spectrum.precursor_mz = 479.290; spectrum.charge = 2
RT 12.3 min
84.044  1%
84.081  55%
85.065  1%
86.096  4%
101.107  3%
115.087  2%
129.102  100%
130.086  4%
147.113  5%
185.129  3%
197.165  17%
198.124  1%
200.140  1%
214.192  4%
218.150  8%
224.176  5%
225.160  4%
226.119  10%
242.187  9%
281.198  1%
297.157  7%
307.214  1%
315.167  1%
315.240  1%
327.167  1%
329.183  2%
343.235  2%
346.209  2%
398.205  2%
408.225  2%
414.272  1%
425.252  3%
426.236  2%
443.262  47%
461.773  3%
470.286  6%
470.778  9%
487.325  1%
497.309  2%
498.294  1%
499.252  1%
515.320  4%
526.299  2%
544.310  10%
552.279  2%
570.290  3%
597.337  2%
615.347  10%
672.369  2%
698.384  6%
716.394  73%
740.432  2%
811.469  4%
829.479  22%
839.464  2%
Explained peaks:
| m/z | ion |
|---|---|
| 147.113 | y1 |
| 218.150 | y2 |
| 346.209 | y3 |
| 443.262 | y4 |
| 544.310 | y5 |
| 615.347 | y6 |
| 716.394 | y7 |
| 829.479 | y8 |
| 242.187 | b2 |
| 343.235 | b3 |
| 414.272 | b4 |
| 515.320 | b5 |
| 740.432 | b7 |
| 811.469 | b8 |
| 129.102 | y1-H2O |
| 130.086 | y1-NH3 |
| 200.140 | y2-H2O |
| 329.183 | y3-NH3 |
| 425.252 | y4-H2O |
| 426.236 | y4-NH3 |
| 526.299 | y5-H2O |
| 597.337 | y6-H2O |
| 698.384 | y7-H2O |
| 224.176 | b2-H2O |
| 225.160 | b2-NH3 |
| 497.309 | b5-H2O |
| 498.294 | b5-NH3 |
| 101.107 | a1 |
| 214.192 | a2 |
| 315.240 | a3 |
| 487.325 | a5 |
| 470.286 | prec-H2O(2+) |
| 470.778 | prec-NH3(2+) |
| 198.124 | internal PQ-CO |
| 226.119 | internal PQ |
| 297.157 | internal PQA |
| 327.167 | internal TPQ |
| 398.205 | internal ATPQ |
| 84.044 | imm. Q-NH3 |
| 84.081 | imm. K-NH3 |
| 86.096 | imm. L/I |
Call: KITATPQAK
Posterior probability: 0.99
Runners-up: none in contention
Elemental formula: C42H76N12O13; Monoisotopic mass: 956.5655 Da; Backbone bonds with an ion: 8 of 8; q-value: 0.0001; Taxon: Pisum sativum; Precursor neutral mass: 956.565 Da; Order not shown by the fragments: none

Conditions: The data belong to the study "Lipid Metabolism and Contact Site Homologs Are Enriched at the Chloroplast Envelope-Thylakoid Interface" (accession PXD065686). Organism: Lathyrus oleraceus. Conditions of this sample: material: chloroplast membrane fraction; extract: sucrose gradient membrane fraction, in-gel tryptic digest. Digestion of the proteins employed trypsin. The spectra were recorded on Orbitrap Eclipse.